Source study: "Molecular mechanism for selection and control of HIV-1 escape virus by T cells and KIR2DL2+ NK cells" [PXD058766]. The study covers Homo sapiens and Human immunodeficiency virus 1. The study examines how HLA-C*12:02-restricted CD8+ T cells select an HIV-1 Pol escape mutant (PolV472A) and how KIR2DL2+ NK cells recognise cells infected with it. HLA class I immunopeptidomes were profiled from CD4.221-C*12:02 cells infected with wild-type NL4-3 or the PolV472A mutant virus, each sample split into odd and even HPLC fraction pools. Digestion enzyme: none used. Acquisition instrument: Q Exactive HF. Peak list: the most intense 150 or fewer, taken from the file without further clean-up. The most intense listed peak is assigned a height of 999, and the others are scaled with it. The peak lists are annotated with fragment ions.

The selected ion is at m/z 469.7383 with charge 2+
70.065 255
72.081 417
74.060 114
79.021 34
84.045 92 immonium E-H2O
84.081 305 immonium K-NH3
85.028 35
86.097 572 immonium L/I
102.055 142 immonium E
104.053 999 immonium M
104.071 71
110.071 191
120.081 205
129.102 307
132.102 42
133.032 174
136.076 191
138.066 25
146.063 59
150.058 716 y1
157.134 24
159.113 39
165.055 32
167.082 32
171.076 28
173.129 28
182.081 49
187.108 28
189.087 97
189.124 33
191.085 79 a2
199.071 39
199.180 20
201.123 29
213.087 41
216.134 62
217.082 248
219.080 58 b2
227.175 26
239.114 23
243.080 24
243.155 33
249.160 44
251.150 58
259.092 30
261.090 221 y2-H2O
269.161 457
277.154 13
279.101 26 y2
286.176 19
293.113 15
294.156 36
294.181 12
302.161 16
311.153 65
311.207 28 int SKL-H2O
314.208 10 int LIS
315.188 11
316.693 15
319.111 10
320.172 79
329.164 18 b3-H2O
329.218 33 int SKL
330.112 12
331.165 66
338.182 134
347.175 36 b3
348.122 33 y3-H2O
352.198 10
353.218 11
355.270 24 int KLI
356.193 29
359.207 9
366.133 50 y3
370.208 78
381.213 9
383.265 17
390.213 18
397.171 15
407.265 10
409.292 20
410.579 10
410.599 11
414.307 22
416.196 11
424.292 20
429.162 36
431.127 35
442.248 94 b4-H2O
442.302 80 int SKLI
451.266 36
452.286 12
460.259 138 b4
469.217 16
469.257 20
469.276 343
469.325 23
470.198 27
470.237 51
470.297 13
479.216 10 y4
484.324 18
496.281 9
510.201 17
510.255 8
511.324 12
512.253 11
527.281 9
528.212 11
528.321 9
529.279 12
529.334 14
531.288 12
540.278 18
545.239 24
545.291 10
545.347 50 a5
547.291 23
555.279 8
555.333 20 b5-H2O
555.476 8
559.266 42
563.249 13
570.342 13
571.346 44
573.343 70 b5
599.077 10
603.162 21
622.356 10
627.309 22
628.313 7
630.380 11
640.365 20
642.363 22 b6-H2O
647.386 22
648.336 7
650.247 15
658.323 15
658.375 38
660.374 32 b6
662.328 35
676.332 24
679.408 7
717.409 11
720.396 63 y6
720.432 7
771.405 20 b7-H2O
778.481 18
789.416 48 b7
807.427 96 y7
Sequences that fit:
1. MSKLISEM: very high
Chemical formula: C39H71N9O13S2
Calculated monoisotopic mass: 937.4613 Da
Mass error: +0.8 ppm
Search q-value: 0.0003